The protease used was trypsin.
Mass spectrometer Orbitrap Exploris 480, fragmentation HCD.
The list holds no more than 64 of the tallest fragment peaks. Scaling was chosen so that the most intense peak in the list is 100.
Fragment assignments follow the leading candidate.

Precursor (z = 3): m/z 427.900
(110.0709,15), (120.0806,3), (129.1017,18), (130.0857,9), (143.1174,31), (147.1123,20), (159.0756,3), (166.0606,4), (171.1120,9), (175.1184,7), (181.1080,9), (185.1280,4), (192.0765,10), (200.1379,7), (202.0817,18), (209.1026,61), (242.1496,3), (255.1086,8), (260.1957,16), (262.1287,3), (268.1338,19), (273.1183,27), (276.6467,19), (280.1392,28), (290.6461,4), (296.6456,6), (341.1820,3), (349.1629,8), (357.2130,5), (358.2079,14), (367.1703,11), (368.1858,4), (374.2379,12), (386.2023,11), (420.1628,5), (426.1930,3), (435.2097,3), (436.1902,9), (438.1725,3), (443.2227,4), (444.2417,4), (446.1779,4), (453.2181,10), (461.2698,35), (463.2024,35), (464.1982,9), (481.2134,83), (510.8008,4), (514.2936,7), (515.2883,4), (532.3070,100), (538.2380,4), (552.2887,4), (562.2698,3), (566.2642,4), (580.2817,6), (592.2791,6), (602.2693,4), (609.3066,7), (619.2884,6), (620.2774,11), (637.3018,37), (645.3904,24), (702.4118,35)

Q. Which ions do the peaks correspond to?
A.
y1 +K: 147.11
y2 +I: 260.20
y3 +N: 374.24
y4 +S: 461.27
y5 +A: 532.31
y6 +I: 645.39
y7 +G: 702.41
b2 +AH: 209.10
b3 +A: 280.14
b4 +S: 367.17
b5 +N: 481.21
b6 +V: 580.28
b6 2+: 290.65
b7 +G: 637.30
y1-H2O: 129.10
y1-NH3: 130.09
y3-NH3: 357.21
y4-NH3: 444.24
y5-H2O: 514.29
b3-H2O: 262.13
b4-H2O: 349.16
b5-H2O: 463.20
b6-H2O: 562.27
b7-H2O: 619.29
b7-NH3: 620.28
a2: 181.11
a5: 453.22
a6: 552.29
a7: 609.31
internal GI-CO: 143.12
internal AS: 159.08
internal GI: 171.11
internal IA: 185.13
internal SN: 202.08
internal GIA: 242.15
internal ASN-H2O: 255.11
internal ASN: 273.12
internal IASN: 386.20
imm. H: 110.07

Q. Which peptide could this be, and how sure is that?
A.
1. AHASNVGIASNIK: very high

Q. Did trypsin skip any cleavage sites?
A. No site was missed.

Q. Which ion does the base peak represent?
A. m/z 532.3070 is due to y5, that is, the last 5 residues (ASNIK), charge 1+.

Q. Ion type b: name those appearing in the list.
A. b2, b3, b4, b5, b6 and b7.

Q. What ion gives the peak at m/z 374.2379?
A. That's y3 at m/z 374.2379, in other words the last 3 residues (NIK), charge 1+.